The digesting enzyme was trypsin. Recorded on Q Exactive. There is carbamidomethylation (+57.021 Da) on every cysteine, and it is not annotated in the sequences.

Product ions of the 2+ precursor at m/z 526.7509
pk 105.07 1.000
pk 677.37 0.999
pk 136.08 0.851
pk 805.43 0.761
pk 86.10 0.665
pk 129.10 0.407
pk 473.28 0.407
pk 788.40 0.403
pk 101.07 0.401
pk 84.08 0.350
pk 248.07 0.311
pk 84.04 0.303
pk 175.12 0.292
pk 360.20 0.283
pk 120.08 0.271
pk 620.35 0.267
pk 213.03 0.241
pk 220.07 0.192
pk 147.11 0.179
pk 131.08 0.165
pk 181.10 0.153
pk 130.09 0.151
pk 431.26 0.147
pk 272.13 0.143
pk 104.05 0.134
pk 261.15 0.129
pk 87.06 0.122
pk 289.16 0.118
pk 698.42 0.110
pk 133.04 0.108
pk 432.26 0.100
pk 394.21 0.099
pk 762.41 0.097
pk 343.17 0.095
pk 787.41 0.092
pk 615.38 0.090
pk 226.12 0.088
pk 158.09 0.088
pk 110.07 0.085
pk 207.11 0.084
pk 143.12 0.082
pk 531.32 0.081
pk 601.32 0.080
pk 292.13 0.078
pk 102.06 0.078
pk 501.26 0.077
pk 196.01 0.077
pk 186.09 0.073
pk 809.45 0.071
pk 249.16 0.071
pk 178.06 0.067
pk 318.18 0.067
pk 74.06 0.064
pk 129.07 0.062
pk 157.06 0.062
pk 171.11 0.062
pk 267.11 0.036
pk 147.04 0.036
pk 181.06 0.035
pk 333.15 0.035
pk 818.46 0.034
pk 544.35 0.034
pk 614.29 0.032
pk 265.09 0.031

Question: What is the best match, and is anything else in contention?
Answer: SCQGFLANR - 99%

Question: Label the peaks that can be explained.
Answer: 84.04 -> imm. Q-NH3, 86.10 -> imm. L/I, 87.06 -> imm. N, 101.07 -> imm. Q, 120.08 -> imm. F, 133.04 -> imm. C(cam), 158.09 -> y1-NH3+, 175.12 -> y1+, 186.09 -> internal-QG, 220.07 -> a2+, 248.07 -> b2+, 272.13 -> y2-NH3+, 289.16 -> y2+, 318.18 -> internal-GFL, 333.15 -> internal-QGF, 343.17 -> y3-NH3+, 360.20 -> y3+, 473.28 -> y4+, 620.35 -> y5+, 677.37 -> y6+, 788.40 -> y7-NH3+, 805.43 -> y7+

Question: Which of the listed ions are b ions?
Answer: b2.

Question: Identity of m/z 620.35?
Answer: m/z 620.35: y5+, the last 5 residues (FLANR), charge 1+.